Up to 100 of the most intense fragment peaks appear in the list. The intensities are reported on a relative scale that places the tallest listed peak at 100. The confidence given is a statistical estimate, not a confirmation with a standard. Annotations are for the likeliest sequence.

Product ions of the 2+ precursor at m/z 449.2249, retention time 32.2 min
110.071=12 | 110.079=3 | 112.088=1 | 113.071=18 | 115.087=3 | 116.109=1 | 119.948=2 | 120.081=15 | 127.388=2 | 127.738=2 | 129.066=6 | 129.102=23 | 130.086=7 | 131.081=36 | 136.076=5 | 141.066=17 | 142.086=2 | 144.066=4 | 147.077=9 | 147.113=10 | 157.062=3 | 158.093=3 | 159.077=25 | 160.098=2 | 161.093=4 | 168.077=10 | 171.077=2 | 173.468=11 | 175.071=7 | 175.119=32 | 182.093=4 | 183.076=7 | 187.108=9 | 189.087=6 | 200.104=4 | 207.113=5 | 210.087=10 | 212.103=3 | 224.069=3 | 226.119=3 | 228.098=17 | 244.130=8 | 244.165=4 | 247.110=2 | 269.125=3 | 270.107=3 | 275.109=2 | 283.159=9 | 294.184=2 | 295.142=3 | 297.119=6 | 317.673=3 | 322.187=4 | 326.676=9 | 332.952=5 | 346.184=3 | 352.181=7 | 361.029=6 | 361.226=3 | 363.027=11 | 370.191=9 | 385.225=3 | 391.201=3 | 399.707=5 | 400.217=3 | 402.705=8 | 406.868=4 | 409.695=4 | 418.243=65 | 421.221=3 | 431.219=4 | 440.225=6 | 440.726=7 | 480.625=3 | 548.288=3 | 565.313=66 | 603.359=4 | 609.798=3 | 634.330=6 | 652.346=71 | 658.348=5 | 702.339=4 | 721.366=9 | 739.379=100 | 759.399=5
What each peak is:
mz,ion
175.119,y1 +R
361.226,y2 +K(+58.01)
418.243,y3 +G
565.313,y4 +F
283.159,y4^2+
652.346,y5 +S
326.676,y5^2+
739.379,y6 +S
370.191,y6^2+
159.077,b2 +GT
158.093,y1-NH3
548.288,y4-NH3
634.330,y5-H2O
317.673,y5-H2O^2+
721.366,y6-H2O
141.066,b2-H2O
228.098,b3-H2O
131.081,a2
440.225,precursor-H2O^2+
147.077,internal SS-CO
157.062,internal SS-H2O
161.093,internal TS-CO
171.077,internal TS-H2O
175.071,internal SS
189.087,internal TS
244.130,internal GK(+58.01)
391.201,internal FGK(+58.01)
112.088,R-NH3 immonium
120.081,F immonium
440.726,precursor-H2O^2+ 13C
Candidate sequences:
1. GTSSFGK(+58.01)R, more likely than not, 75%

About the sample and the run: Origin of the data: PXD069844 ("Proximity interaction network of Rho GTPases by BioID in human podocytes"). Source species: Homo sapiens. Conditions of this sample: material: immortalized podocytes, streptavidin pulldown; treatment: BioID bait Rac1; genotype: wild type. Peptides were produced with trypsin as the protease. The instrument in this experiment was Orbitrap Fusion.